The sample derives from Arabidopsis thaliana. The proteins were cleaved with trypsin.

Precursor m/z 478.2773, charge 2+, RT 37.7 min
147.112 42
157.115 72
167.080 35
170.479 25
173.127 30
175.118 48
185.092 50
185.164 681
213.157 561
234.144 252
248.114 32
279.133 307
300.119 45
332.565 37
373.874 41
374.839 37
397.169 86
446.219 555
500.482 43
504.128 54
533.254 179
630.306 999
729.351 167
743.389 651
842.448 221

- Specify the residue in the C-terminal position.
  Lysine (K)

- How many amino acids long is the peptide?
  9 residues in total.

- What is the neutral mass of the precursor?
  Multiplying (m/z − 1.00728) by 2 gives a neutral mass of 954.540 Da.

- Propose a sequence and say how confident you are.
  IVLPSPDSK, probability 0.99

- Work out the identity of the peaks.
  y1 = 147.112, internal PS-H2O = 167.080, internal PS = 185.092, a2 = 185.164, b2 = 213.157, y2 = 234.144, internal SPD = 300.119, internal PSPD = 397.169, y4 = 446.219, y5 = 533.254, y6 = 630.306, y7 = 743.389

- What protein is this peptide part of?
  FCS-Like Zinc finger 10 (FLZ10, Q9LYE4), residues 106 to 114 (shared; other genes: 2).

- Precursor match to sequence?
  Using the theoretical m/z of 478.2766, one obtains an error of +1.5 ppm.